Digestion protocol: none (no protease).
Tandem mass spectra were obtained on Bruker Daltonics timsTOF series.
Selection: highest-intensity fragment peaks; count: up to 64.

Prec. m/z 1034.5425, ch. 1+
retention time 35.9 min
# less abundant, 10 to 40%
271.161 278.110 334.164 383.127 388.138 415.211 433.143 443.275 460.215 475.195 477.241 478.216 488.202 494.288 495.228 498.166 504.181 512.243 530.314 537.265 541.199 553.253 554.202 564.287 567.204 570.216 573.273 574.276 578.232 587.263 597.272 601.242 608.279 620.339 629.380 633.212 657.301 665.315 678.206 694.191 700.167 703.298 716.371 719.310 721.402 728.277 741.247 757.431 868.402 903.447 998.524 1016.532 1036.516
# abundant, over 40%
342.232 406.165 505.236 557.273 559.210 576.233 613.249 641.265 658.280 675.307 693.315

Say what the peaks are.
342.23 = y_3, 443.28 = y_4, 530.31 = y_5, 629.38 = y_6, 757.43 = y_7, 278.11 = b_2, 406.17 = b_3, 505.24 = b_4, 693.32 = b_6, 903.45 = b_8, 488.20 = b_4-NH3, 675.31 = b_6-H2O, 477.24 = a_4, 665.32 = a_6, 1016.53 = prec-H2O

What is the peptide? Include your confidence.
YNQVSTPLL
Confidence: high, 99%